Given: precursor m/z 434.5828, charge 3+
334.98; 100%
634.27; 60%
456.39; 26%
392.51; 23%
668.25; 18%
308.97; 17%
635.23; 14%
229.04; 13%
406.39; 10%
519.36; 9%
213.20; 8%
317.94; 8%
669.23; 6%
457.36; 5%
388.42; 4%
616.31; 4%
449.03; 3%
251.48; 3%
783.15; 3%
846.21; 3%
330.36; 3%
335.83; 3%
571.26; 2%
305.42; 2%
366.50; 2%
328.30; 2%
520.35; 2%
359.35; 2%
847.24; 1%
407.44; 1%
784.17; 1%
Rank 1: [iTRAQ8plex]-TLDPDPAIR [99%]
Molecular formula: C50[13C]7H96N15[15N]O18; Calculated monoisotopic mass: 1300.7294 Da; Mass error: -2.1 ppm; Intensity explained: 87%; From protein: Exportin-2 (Cse1l, A0ABK0L107); Protein positions: 18-26
Peaks accounted for:
334.98; 100% [y6(2+)]
634.27; 60% [b3]
456.39; 26% [y4]
392.51; 23% [y7(2+)]
668.25; 18% [y6]
308.97; 17% [?]
635.23; 14% [b3 iso1]
229.04; 13% [y4(2+)]
406.39; 10% [b1]
519.36; 9% [b2]
213.20; 8% [?]
317.94; 8% [b3(2+)]
669.23; 6% [y6 iso1]
457.36; 5% [y4 iso1]
388.42; 4% [?]
616.31; 4% [b3-H2O]
449.03; 3% [y8(2+)]
251.48; 3% [?]
783.15; 3% [y7]
846.21; 3% [b5]
330.36; 3% [?]
335.83; 3% [?]
571.26; 2% [y5]
305.42; 2% [?]
366.50; 2% [?]
328.30; 2% [?]
520.35; 2% [b2 iso1]
359.35; 2% [?]
847.24; 1% [b5 iso1]
407.44; 1% [b1 iso1]
784.17; 1% [y7 iso1]

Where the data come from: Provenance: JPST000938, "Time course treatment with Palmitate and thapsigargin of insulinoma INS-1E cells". Taxon: Rattus rattus. Proteins were cut into peptides with trypsin. Fragmentation was carried out by CID, with LTQ Orbitrap Velos as the instrument. The fragment scans are low resolution (about ±0.5 m/z).